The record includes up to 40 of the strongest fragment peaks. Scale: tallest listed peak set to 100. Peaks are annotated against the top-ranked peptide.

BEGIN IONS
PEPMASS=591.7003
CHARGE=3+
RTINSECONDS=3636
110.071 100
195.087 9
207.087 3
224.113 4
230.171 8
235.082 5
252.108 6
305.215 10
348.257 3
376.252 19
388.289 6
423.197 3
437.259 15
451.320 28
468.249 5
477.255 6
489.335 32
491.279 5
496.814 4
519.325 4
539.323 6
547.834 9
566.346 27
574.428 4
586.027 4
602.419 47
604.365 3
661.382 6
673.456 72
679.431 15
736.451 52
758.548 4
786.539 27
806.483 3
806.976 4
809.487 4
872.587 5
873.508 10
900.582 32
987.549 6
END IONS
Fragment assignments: 110.071 = immonium H, 195.087 = internal HG, 224.113 = internal NH-CO, 252.108 = internal NH, 305.215 = intact tag, 348.257 = a1, 376.252 = b1, 423.197 = internal HGLD, 437.259 = y5(2+), 451.320 = y1, 489.335 = b2, 519.325 = b7(2+), 539.323 = b8-NH3(2+), 547.834 = b8(2+), 566.346 = y2, 574.428 = a3, 586.027 = p-NH3(3+), 602.419 = b3, 673.456 = b4, 679.431 = y3, 736.451 = y4, 758.548 = a5, 786.539 = b5, 872.587 = a6, 873.508 = y5, 900.582 = b6, 987.549 = y6
ID: [TMTpro]-ALLALNHGLDK[TMTpro]
How sure: almost certain
Other possibilities: none
PTMs: a TMTpro tag on the N-terminus and a TMTpro tag on K11; Molecular formula: C68[13C]14H139N17[15N]4O21; Monoisotopic mass: 1772.0805 Da; Precursor mass error: -0.8 ppm; Matched intensity: 90%; From protein: Stromal interaction molecule 1 (STIM1, Q13586); Residues: 582-592; Stretches of unproven order: none

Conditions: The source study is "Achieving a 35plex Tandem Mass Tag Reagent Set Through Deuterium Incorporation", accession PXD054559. The sample is from Homo sapiens. Sample details: material: cells. Protease used: trypsin. The technique used to fragment the peptides was HCD.